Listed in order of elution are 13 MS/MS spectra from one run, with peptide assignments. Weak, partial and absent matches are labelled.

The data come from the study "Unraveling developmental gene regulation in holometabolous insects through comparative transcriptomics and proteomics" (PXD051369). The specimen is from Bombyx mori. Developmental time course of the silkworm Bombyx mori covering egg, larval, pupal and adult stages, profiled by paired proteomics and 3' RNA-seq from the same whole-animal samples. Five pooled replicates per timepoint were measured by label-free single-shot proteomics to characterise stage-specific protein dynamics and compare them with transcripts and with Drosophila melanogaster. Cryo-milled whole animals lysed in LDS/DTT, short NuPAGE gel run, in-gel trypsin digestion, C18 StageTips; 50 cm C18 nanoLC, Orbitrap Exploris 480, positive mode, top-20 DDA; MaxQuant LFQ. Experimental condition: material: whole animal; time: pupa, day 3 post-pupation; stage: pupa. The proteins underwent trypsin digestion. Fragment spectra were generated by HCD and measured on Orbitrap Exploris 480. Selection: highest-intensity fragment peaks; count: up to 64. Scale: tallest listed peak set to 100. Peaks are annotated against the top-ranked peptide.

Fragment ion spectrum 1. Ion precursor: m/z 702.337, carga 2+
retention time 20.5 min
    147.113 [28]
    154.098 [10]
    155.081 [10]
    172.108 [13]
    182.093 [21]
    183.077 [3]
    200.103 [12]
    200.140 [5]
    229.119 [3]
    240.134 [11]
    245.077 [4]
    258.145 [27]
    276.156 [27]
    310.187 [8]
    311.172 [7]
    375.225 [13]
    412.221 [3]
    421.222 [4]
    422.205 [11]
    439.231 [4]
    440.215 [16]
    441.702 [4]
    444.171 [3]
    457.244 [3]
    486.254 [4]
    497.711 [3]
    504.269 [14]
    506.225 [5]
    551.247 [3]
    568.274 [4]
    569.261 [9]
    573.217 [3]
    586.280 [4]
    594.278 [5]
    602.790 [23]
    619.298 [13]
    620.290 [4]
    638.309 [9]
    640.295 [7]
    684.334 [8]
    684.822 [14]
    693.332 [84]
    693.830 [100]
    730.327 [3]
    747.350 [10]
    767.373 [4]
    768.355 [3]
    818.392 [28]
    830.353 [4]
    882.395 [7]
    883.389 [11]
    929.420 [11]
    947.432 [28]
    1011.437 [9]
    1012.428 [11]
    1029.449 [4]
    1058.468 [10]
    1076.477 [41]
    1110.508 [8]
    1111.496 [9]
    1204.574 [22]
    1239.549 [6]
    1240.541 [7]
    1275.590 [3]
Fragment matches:
693.830 precursor-NH3^2
693.332 precursor-H2O^2
1076.477 y9
147.113 y1
818.392 y7
947.432 y8
258.145 y2-H2O
276.156 y2
602.790 y10^2
1204.574 y10
182.093 b2-H2O
440.215 b4-NH3
504.269 y4
375.225 y3
172.108 a2
619.298 y5
200.103 b2
883.389 b8-NH3
929.420 y8-H2O
1012.428 b9-NH3
747.350 y6
1058.468 y9-H2O
1111.496 b10-NH3
569.261 b5-NH3
1011.437 b9-H2O
638.309 y11^2
1110.508 b10-H2O
310.187 b3-H2O
882.395 b8-H2O
1240.541 b11-NH3
640.295 b6-NH3
311.172 b3-NH3
1239.549 b11-H2O
594.278 y10-NH3^2
506.225 b9-H2O^2
200.140 int(AK)
439.231 b4-H2O
586.280 b5
245.077 int(DE)
1029.449 b9
486.254 y4-H2O
767.373 b7-H2O
568.274 b5-H2O
441.702 b8-H2O^2
457.244 b4
768.355 b7-NH3
730.327 y6-NH3
183.077 b2-NH3
444.171 int(EAQD)
229.119 int(EV)
Rank 1: QAKEEAQDEVEK 99%
Modifications: none
Calculated monoisotopic mass: 1402.6576 Da

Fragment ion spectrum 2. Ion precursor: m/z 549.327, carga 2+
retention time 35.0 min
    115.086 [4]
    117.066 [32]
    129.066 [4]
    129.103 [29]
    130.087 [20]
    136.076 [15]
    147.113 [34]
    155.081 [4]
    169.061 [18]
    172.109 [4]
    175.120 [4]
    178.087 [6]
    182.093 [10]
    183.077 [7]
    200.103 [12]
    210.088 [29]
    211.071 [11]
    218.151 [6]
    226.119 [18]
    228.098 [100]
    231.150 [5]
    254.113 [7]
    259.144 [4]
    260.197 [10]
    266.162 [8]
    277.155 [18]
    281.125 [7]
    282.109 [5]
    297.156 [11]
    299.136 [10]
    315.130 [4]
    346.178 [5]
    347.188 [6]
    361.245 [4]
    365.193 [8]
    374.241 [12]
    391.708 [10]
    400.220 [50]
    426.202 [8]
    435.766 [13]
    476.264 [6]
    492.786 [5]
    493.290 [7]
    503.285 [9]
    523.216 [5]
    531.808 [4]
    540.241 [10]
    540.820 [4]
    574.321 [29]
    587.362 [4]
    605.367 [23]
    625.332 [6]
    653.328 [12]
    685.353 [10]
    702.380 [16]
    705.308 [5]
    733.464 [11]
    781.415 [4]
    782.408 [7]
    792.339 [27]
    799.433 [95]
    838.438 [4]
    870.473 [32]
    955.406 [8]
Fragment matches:
147.113 y1
129.103 y1-H2O
605.367 y5
130.087 y1-NH3
435.766 y7^2
733.464 y6
260.197 y2
365.193 b3
493.290 b4
476.264 b4-NH3
492.786 y8^2
540.820 precursor-NH3^2
361.245 y3
587.362 y5-H2O
Rank 1: LNHKPFTIK 99%
Modifications: none
Calculated monoisotopic mass: 1096.6393 Da

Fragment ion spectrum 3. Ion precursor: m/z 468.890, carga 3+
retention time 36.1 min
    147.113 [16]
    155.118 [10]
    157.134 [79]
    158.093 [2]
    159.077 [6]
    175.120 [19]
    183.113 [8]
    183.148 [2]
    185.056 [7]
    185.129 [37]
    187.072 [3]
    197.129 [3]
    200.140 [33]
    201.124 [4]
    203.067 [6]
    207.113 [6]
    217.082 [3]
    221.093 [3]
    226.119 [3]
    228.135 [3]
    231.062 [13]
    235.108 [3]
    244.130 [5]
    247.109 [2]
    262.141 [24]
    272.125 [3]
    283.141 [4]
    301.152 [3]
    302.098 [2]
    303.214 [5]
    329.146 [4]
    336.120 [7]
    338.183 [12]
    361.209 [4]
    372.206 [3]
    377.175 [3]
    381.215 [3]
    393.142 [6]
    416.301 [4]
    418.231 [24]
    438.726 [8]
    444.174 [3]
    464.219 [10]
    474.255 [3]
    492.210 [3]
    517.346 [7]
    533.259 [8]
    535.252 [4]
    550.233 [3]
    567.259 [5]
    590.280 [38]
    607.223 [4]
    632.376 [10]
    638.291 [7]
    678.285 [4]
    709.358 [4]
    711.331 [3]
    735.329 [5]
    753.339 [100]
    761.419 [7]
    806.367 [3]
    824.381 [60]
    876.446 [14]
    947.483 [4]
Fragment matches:
200.140 y3-NH3^2
175.120 y1
632.376 y5
517.346 y4
761.419 y6
303.214 y2
201.124 a2
416.301 y3
381.215 y6^2
372.206 y6-H2O^2
158.093 y1-NH3
Rank 1: DIDDANEDTIKR 90%
Modifications: none
Calculated monoisotopic mass: 1403.6529 Da
Looks chimeric with: IAYGDGVDK, charge 2, m/z 469.24; its peaks: y1 147.113, b2 185.129, y2 262.141, y3 361.209, y4 418.231, y5 533.259, y6 590.280, y8 824.381

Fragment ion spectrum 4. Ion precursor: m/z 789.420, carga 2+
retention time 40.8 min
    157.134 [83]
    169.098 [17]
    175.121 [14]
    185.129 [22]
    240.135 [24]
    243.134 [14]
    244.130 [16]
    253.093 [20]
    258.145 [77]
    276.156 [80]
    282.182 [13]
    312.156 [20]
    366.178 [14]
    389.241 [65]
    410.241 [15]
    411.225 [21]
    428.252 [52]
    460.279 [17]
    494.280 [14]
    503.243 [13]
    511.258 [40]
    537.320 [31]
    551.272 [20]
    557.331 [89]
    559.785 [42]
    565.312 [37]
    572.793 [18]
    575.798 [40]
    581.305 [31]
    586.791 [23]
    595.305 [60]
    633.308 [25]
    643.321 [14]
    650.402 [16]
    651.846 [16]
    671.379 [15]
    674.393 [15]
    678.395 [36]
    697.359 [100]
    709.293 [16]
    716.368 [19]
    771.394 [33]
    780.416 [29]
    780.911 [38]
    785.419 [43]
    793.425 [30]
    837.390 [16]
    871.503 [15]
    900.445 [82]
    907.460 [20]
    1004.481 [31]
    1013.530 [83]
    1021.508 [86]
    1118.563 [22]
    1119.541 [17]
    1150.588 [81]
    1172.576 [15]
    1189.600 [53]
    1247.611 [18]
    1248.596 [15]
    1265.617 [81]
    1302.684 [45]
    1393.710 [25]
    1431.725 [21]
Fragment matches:
697.359 y12^2
557.331 y5
1021.508 b9
157.134 a2
1013.530 y9
900.445 y8
1265.617 y11
1150.588 y10
276.156 y2
258.145 y2-H2O
389.241 y3
595.305 b11^2
1189.600 b11
428.252 b4
1302.684 b12
785.419 y7
559.785 b10^2
511.258 b9^2
575.798 y10^2
780.911 precursor-NH3^2
565.312 b5
678.395 b6
1004.481 b9-NH3
537.320 a5
793.425 b7
780.416 precursor-H2O^2
633.308 y11^2
1393.710 y12
586.791 b11-NH3^2
1118.563 b10
185.129 b2
1431.725 b13
411.225 b4-NH3
253.093 int(DH)
551.272 b10-NH3^2
907.460 b8
716.368 b13^2
1247.611 y11-H2O
169.098 int(PA)
460.279 y4
244.130 int(KD)
650.402 a6
651.846 b12^2
671.379 y6
1248.596 y11-NH3
410.241 b4-H2O
1172.576 b11-NH3
366.178 int(DHL)
243.134 int(LE)
282.182 int(PAL)
Rank 1: AIKDHLDNNPALEK 99%
Modifications: none
Calculated monoisotopic mass: 1576.8209 Da

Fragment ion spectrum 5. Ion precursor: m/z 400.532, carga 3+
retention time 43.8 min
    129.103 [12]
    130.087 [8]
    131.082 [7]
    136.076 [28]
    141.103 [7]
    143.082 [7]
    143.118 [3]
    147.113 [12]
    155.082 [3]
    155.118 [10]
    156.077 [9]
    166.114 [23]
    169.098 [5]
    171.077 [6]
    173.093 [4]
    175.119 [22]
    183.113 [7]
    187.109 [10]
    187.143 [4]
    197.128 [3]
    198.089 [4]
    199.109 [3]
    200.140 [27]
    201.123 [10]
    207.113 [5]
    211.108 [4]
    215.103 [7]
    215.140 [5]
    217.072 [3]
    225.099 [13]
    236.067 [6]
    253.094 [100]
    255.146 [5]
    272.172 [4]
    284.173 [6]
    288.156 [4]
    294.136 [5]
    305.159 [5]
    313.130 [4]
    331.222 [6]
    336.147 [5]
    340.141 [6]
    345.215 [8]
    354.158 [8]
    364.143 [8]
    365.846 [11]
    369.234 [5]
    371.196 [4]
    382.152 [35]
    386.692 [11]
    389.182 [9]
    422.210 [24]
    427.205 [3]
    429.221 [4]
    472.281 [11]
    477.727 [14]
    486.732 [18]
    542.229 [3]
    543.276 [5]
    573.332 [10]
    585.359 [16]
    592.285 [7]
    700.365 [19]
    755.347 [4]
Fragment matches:
136.076 imm(Y)
200.140 a2
422.210 y6^2
166.114 y2^2
175.119 y1
486.732 y7^2
477.727 y7-H2O^2
386.692 y5^2
592.285 y4-NH3
331.222 y2
543.276 y8^2
305.159 y4^2
429.221 y3-NH3
211.108 b2-NH3
755.347 y5-NH3
Rank 1: NLEAYYDRR 99%
Modifications: none
Calculated monoisotopic mass: 1198.5731 Da

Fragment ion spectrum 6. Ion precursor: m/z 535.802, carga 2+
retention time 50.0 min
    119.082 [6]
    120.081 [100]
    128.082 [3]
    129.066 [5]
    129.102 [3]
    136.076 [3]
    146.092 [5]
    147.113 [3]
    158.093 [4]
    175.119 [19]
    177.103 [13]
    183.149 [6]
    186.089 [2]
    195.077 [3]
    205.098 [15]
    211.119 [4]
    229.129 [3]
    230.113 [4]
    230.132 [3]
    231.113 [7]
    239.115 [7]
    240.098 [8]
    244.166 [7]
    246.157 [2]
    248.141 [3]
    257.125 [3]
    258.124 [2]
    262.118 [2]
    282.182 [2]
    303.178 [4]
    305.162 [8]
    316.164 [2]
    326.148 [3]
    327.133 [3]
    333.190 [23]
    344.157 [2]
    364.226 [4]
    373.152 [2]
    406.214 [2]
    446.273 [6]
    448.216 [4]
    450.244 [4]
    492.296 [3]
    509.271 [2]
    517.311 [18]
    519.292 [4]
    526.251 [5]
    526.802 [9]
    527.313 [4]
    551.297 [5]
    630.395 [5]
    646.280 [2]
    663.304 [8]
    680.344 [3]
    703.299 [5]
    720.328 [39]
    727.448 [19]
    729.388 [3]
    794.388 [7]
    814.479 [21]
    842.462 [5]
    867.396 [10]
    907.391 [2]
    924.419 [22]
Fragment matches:
333.190 y3
814.479 y8
175.119 y1
727.448 y7
517.311 y5
526.802 precursor-H2O^2
240.098 b2-NH3
239.115 b2-H2O
446.273 y4
630.395 y6
158.093 y1-NH3
364.226 y7^2
327.133 b3-NH3
326.148 b3-H2O
229.129 a2
257.125 b2
316.164 a3
282.182 int(PIA)
344.157 b3
246.157 y2
Rank 1: QQSPIAISAR 99%
Modifications: none
Calculated monoisotopic mass: 1069.5880 Da
Looks chimeric with: FGFGQSDGTR, charge 2, m/z 536.25; its peaks: b2 205.098, y4 448.216, y6 663.304, y7 720.328, y8 867.396, y9 924.419

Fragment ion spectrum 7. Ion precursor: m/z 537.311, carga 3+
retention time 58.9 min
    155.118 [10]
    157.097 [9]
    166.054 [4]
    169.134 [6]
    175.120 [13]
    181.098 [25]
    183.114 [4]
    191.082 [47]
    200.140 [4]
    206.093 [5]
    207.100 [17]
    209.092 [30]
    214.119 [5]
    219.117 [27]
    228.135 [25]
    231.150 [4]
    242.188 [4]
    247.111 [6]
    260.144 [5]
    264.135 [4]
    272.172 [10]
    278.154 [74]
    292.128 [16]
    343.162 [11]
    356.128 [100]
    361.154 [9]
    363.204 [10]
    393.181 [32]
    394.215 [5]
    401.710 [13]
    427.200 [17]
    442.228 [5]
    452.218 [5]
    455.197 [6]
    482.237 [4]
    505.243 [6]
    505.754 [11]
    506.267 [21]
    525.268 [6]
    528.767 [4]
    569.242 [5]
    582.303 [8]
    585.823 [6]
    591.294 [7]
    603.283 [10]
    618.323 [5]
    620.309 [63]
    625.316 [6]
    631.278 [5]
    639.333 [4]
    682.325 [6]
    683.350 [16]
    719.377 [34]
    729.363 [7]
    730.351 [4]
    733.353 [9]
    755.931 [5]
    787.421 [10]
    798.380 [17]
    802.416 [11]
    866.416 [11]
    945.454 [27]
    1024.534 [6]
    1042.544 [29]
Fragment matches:
1042.544 y10
787.421 y7
157.097 b2
591.294 y5
585.823 y11^2
1024.534 y10-H2O
394.215 y7^2
755.931 y15^2
Rank 1: VGVAIKPGTPVSEVEK 90%
Modifications: none
Calculated monoisotopic mass: 1608.9087 Da

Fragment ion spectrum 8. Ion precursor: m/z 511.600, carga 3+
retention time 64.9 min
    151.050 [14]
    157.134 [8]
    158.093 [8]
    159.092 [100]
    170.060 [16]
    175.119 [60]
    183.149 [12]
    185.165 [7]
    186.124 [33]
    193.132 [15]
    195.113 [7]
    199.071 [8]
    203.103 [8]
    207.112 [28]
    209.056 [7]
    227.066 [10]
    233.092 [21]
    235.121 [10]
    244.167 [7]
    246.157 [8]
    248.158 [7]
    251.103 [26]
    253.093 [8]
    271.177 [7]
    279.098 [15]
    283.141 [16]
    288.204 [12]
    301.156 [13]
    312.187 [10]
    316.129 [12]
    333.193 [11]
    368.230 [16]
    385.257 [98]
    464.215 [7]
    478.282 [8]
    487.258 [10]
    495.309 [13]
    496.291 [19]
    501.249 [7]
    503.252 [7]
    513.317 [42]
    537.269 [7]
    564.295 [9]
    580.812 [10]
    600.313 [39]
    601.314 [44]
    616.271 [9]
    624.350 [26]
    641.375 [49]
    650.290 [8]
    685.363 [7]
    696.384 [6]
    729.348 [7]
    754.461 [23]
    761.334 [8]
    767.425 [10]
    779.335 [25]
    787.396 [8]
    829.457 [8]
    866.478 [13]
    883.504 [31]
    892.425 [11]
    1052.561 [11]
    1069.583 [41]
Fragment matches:
159.092 imm(W)
385.257 y3
175.119 y1
641.375 y5
513.317 y4
1069.583 y8
186.124 int(GK)
883.504 y7
624.350 y5-NH3
251.103 a2
779.335 b6
754.461 y6
496.291 y4-NH3
368.230 y3-NH3
279.098 b2
193.132 y3^2
495.309 y4-H2O
866.478 y7-NH3
316.129 int(WE)
288.204 y2
892.425 b7
1052.561 y8-NH3
761.334 b6-H2O
650.290 b5
158.093 y1-NH3
271.177 y2-NH3
464.215 b4
501.249 int(GKWE)
685.363 y11^2
Rank 1: YDGKWEIQQPIR 99%
Modifications: none
Calculated monoisotopic mass: 1531.7783 Da

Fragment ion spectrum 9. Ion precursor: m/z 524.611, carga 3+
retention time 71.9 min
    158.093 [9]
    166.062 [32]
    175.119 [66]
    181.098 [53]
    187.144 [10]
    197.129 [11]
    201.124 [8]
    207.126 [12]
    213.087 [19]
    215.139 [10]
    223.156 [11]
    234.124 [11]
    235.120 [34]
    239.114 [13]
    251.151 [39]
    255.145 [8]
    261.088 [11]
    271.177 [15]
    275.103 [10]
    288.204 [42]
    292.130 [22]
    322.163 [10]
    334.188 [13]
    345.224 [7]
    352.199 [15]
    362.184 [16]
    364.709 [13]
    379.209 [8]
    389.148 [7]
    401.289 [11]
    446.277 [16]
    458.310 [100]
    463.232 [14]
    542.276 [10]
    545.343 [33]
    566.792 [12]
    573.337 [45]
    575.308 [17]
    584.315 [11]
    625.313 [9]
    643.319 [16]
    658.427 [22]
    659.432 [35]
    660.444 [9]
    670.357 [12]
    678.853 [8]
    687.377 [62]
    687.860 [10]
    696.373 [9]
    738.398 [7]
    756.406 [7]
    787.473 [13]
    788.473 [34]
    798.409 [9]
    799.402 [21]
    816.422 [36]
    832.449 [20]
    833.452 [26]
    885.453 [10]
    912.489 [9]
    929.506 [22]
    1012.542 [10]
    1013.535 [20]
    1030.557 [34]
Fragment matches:
458.310 y4
175.119 y1
687.377 y6
573.337 y5
288.204 y2
251.151 int(LH)
816.422 y7
1030.557 y9
929.506 y8
292.130 b2
799.402 y7-NH3
1013.535 y9-NH3
575.308 y10-H2O^2
643.319 b5
271.177 y2-NH3
352.199 int(LHT)
239.114 int(HT)
334.188 int(LHT-H2O)
670.357 y6-NH3
401.289 y3
197.129 int(TL-H2O)
584.315 y10^2
223.156 int(LH-CO)
542.276 b4
187.144 int(TL-CO)
215.139 int(TL)
275.103 b2-NH3
885.453 b7
1012.542 y9-H2O
322.163 b5^2
798.409 y7-H2O
158.093 y1-NH3
912.489 y8-NH3
696.373 y12-NH3^2
625.313 b5-H2O
379.209 int(QLH)
738.398 b6-H2O
756.406 b6
Rank 1: YQLHTLENDGLLR 99%
Modifications: none
Calculated monoisotopic mass: 1570.8104 Da
Looks chimeric with: AGMEIVTGIR, charge 2, m/z 523.79; its peaks: y3 345.224, b4 389.148, y4 446.277, y5 545.343, y6 658.427, y7 787.473

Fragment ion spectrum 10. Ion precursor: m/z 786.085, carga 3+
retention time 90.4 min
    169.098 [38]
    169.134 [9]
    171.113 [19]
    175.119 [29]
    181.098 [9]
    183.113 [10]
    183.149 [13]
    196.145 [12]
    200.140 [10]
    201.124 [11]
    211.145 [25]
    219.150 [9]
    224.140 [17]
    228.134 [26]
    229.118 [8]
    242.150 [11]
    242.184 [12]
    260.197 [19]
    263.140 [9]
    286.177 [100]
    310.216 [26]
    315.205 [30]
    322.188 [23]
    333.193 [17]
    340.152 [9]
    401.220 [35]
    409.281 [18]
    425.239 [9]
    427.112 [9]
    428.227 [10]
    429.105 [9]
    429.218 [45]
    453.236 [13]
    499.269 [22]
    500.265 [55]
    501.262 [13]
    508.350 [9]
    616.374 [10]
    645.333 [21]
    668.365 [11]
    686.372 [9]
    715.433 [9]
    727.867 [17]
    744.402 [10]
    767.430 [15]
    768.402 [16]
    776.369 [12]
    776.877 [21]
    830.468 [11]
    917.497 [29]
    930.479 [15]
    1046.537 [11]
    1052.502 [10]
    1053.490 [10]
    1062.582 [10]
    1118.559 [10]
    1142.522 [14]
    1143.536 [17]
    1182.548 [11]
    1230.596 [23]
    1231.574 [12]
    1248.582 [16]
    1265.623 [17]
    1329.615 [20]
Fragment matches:
917.497 y8
260.197 y2
1143.536 y10-NH3
242.184 b2
1046.537 y9
830.468 y7
616.374 y5
715.433 y6
Rank 1: IKPLVVVADM[+15.9949]NNESDVENIIK 90%
Modifications: oxidation on M10
Calculated monoisotopic mass: 2355.2356 Da

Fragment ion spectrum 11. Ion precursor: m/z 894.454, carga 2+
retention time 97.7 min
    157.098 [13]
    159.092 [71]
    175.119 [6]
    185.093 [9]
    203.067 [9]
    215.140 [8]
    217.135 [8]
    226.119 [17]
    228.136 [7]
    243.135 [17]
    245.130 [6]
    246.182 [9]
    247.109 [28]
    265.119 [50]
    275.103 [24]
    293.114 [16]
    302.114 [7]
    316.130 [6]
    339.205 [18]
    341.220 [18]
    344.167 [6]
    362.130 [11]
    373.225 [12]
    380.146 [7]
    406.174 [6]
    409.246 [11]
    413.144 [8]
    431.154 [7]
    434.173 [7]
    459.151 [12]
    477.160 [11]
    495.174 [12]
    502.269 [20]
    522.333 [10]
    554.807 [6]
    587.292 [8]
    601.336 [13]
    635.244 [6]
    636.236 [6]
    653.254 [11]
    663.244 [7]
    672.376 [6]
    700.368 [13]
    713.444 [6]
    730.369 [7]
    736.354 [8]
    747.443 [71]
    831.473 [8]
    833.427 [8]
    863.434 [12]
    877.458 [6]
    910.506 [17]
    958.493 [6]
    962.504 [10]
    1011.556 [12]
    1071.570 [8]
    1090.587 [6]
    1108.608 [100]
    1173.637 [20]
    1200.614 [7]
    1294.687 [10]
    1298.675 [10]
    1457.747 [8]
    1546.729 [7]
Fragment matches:
157.098 a2
700.368 y13^2
1294.687 y12-H2O
185.093 b2
Rank 1: SPFGSLELTGHLGDVMK 60%
Looks chimeric with: EYSDWPTYPQLYVK, charge 2, m/z 894.93; its peaks: y2 246.182, b2 293.114, b3 380.146, y3 409.246, b4 495.174, y4 522.333, y6 747.443, y7 910.506, y8 1011.556, y9 1108.608

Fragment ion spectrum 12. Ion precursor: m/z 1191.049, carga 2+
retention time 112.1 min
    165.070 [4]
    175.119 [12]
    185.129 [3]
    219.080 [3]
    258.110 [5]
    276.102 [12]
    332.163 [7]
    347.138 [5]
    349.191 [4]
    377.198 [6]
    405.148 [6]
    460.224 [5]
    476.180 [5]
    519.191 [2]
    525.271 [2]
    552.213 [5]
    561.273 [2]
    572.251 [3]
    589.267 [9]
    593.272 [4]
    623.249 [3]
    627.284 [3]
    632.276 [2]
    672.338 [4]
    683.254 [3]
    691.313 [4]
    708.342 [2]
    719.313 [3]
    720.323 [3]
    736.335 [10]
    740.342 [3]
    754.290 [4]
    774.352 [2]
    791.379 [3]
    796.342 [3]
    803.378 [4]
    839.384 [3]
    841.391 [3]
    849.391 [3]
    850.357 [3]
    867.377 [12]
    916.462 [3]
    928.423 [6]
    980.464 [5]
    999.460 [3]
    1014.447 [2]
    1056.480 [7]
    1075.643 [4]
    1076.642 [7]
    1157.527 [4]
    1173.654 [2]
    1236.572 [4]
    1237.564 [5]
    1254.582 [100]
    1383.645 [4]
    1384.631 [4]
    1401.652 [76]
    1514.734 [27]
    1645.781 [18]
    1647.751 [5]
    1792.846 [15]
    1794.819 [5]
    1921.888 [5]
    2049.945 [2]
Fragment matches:
1254.582 y12
1401.652 y13
1514.734 y14
1645.781 y15
1792.846 y16
175.119 y1
867.377 b7
276.102 int(M[+15.9949]Q)
736.335 b6
589.267 b5
332.163 b3
1056.480 y10
405.148 int(M[+15.9949]QE)
928.423 y8
377.198 y3
460.224 b4
980.464 b8
1921.888 y17
552.213 int(M[+15.9949]QEF)
347.138 int(AM[+15.9949]Q)
476.180 int(AM[+15.9949]QE)
258.110 int(QE)
1237.564 y12-NH3
1157.527 y11
1236.572 y12-H2O
593.272 y5
803.378 b7-CH4SO
1384.631 y13-NH3
1383.645 y13-H2O
672.338 b6-CH4SO
740.342 y6
916.462 b8-CH4SO
999.460 y9
185.129 b2
719.313 b6-NH3
219.080 int(AM[+15.9949])
841.391 y7
850.357 b7-NH3
839.384 a7
708.342 a6
2049.945 y18
525.271 b5-CH4SO
561.273 a5
Rank 1: LAM[+15.9949]QEFMIFPTGASTFSEAMR 99%
Modifications: oxidation on M3
Calculated monoisotopic mass: 2380.0902 Da

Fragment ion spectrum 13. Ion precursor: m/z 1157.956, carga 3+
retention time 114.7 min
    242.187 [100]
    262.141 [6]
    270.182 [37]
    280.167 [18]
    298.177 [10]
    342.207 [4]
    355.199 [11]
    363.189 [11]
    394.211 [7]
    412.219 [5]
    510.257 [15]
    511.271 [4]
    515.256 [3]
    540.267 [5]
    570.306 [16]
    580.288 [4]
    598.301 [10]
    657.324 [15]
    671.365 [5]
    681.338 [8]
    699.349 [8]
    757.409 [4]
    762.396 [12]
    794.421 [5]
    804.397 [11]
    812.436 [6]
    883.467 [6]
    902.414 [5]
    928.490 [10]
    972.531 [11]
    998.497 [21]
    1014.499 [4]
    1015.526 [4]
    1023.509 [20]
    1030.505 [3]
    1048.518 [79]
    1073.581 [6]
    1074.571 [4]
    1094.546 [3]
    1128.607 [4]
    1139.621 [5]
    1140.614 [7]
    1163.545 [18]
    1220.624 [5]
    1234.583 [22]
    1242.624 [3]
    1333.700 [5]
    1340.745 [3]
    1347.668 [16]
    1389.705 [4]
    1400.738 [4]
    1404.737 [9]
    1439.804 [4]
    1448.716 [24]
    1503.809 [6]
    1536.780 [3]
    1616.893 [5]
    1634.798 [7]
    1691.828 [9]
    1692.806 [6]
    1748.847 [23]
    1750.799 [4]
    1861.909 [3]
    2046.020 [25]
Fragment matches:
998.497 b9-NH3
762.396 y6
972.531 y8
928.490 b17^2
1404.737 y12
1503.809 y13
1073.581 y9
1220.624 y10
1333.700 y11
540.267 b5-H2O
671.365 b6
1616.893 y14
342.207 b3
757.409 b14^2
1128.607 b10
1439.804 y13-CH4SO
1015.526 b9
1400.738 b13
1340.745 y12-CH4SO
Rank 1: DLISELKSELTGNLENVIVALM[+15.9949]TPLPHFYAK 90%
Modifications: oxidation on M22
Calculated monoisotopic mass: 3470.8371 Da